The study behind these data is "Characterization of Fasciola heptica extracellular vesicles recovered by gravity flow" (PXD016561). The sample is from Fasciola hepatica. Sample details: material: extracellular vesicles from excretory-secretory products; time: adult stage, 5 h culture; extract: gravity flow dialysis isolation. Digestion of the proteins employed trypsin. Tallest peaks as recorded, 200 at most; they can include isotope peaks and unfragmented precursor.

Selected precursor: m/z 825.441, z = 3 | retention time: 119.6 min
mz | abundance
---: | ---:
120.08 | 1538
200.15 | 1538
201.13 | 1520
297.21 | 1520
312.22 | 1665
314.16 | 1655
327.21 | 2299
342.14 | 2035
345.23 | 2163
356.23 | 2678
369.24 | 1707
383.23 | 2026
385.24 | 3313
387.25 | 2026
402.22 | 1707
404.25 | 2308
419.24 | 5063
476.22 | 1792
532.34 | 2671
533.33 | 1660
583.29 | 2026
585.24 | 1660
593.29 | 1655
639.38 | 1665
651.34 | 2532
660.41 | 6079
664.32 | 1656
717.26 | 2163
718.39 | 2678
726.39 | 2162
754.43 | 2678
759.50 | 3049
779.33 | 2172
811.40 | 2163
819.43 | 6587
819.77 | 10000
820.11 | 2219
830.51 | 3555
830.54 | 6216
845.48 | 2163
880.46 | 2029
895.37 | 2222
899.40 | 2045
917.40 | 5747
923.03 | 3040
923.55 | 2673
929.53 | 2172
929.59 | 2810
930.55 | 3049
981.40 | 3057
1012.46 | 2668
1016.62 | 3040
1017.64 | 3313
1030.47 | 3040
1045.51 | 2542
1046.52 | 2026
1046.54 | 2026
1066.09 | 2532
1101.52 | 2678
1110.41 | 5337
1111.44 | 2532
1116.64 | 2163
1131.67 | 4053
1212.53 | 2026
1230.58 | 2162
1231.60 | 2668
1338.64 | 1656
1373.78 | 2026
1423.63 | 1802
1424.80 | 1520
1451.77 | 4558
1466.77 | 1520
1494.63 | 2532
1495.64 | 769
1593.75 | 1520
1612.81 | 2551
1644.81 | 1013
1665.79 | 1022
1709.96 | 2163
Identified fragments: 120.08 (Imm-F), 402.22 (y3-NH3), 419.24 (y3), 660.41 (y5), 759.50 (y6), 819.43 (precursor-H2O(3+)), 819.77 (precursor-H2O(3+) M+1), 830.51 (y7), 899.40 (b8-H2O), 917.40 (b8), 923.03 (y17(2+)), 929.59 (y8), 1012.46 (b9-H2O), 1016.62 (y9), 1030.47 (b9), 1101.52 (b10), 1131.67 (y10), 1212.53 (b11-H2O), 1230.58 (b11), 1373.78 (y12)
Putative IDs:
1. ESEFHSTVLAELDSVAVKLPFR: fairly confident, 90%
Calculated mass: 2473.2853 Da
Matched intensity: 35%
Cleavages seen: 12 of 21
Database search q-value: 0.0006
Residues whose order the peaks leave open: E1-H5, S6-V8, K18-L19, P20-R22